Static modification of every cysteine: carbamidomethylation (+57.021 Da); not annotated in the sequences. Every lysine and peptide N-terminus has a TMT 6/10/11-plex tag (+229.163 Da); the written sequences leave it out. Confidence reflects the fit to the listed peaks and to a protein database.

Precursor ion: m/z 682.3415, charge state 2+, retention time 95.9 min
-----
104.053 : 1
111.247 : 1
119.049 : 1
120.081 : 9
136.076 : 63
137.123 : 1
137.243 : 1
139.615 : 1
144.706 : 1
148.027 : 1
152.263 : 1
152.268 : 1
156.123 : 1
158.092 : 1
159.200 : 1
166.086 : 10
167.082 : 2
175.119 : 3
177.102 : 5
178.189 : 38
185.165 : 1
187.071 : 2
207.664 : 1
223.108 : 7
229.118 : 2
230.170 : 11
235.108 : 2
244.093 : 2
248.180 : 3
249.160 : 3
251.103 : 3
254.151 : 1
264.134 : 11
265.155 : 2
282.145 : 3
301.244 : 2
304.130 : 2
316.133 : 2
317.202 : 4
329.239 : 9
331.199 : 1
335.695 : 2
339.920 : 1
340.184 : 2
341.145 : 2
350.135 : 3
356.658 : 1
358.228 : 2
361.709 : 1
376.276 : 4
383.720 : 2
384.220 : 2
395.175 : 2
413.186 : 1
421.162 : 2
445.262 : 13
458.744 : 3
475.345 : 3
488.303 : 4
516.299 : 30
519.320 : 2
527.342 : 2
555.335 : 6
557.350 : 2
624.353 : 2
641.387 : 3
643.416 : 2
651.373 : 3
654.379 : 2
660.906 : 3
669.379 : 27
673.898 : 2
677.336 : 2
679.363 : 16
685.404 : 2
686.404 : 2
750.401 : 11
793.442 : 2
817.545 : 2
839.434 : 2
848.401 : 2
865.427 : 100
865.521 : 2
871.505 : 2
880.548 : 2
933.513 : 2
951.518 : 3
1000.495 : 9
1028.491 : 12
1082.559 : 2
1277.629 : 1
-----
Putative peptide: SQAYADYIGF
Confidence in the match: confident
Modified residues: only the fixed ones
Precursor mass error: +1.9 ppm
Backbone bonds with an ion: 9 of 9
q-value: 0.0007
Taxon: Homo sapiens
Precursor neutral mass: 1362.668 Da
Order not fixed by the main ion series: none
Peaks accounted for: immonium F at 120.081; immonium Y at 136.076; y1 at 166.086; internal-AD at 187.071; y2 at 223.108; intact tag at 230.170; internal-AY at 235.108; b1 at 317.202; internal-YAD at 350.135; b2 at 445.262; a3 at 488.303; b3 at 516.299; a4 at 651.373; b4 at 679.363; b5 at 750.401; b6-NH3 at 848.401; b6 at 865.427; a7 at 1000.495; b7 at 1028.491

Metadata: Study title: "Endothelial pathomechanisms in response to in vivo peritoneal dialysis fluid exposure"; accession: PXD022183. The biological material was derived from Homo sapiens. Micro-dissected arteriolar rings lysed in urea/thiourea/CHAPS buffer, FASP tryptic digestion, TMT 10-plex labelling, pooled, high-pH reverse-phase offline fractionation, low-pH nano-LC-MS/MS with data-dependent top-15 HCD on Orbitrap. The digestion used trypsin. Which instrument and fragmentation? Q Exactive and HCD.